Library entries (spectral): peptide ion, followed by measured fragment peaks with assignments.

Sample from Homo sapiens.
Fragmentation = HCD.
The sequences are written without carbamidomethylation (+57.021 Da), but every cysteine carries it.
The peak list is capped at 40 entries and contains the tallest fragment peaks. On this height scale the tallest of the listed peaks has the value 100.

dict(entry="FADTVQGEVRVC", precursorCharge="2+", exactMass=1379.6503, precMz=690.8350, peaks={101.072: (12, "imm(Q)"), 120.081: (55, "imm(F)"), 129.103: 10, 147.113: 14, 179.049: (9, "y1"), 187.145: 25, 191.119: (30, "a2"), 215.140: 9, 217.082: (12, "int(DT)"), 219.114: (29, "b2"), 231.115: 9, 249.124: 22, 259.109: 9, 270.109: 8, 277.119: 14, 298.139: 9, 334.141: (26, "b3"), 360.157: 10, 369.178: 8, 417.178: (23, "b4-H2O"), 434.218: (17, "y3"), 435.186: (18, "b4"), 452.750: 8, 501.276: 70, 506.263: 8, 516.249: (13, "b5-H2O"), 533.289: (26, "y4"), 574.271: 11, 662.329: (11, "y5"), 719.352: (69, "y6"), 809.370: 12, 829.399: (10, "y7-H2O"), 830.385: (24, "y7-NH3"), 847.412: (100, "y7"), 904.492: 21, 908.440: 8, 946.480: (29, "y8"), 1001.545: 28, 1047.528: (17, "y9"), 1162.554: (20, "y10")})
Match confidence: 99%